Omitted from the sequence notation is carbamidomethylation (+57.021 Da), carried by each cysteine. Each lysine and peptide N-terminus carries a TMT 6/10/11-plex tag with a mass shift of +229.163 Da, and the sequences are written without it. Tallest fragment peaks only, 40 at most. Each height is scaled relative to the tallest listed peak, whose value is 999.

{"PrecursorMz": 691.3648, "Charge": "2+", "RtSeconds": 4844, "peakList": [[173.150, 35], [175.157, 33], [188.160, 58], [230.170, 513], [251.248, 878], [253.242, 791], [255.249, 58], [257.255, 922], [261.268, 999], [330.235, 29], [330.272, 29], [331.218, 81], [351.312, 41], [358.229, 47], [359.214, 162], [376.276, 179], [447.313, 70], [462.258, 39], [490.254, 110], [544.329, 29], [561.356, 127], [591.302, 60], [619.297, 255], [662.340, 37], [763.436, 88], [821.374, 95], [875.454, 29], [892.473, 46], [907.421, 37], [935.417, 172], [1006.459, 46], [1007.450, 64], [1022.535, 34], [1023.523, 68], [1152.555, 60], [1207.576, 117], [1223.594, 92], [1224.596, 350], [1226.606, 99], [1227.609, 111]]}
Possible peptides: {"EMEAMNAK": 0.99}
Modifications: only the fixed ones; Chemical formula: C52[13C]8H102N12[15N]2O18S2; Monoisotopic mass: 1380.7147 Da; Precursor error: +0.2 ppm; Share of listed intensity explained: 31%; Backbone bonds with an ion: 6 of 7; Protein match: Myosin heavy chain (MGAL_10B062845, A0A8B6EPW8); Organism: Mytilus galloprovincialis; Neutral mass: 1380.715 Da; Residues the ladder does not order: A4-M5
Interpreted peaks:
- 376.28: y1
- 447.31: y2
- 561.36: y3
- 763.44: y5
- 892.47: y6
- 1023.52: y7
- 359.21: b1
- 490.25: b2
- 619.30: b3
- 821.37: b5
- 935.42: b6
- 1006.46: b7
- 544.33: y3-NH3
- 875.45: y6-NH3
- 331.22: a1
- 462.26: a2
- 591.30: a3
- 907.42: a6
- 230.17: whole tag

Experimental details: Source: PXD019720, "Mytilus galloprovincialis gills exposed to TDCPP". Species of origin: Mytilus galloprovincialis. The sample: run type: fraction series; material: gills; mixed conditions: control, solvent control (acetone) and TDCPP 10 µg/L at 7 and 28 days; extract: high pH reversed-phase peptide fraction; fraction: fraction 3. The proteins were cleaved with trypsin. These spectra were measured on LTQ Orbitrap Elite.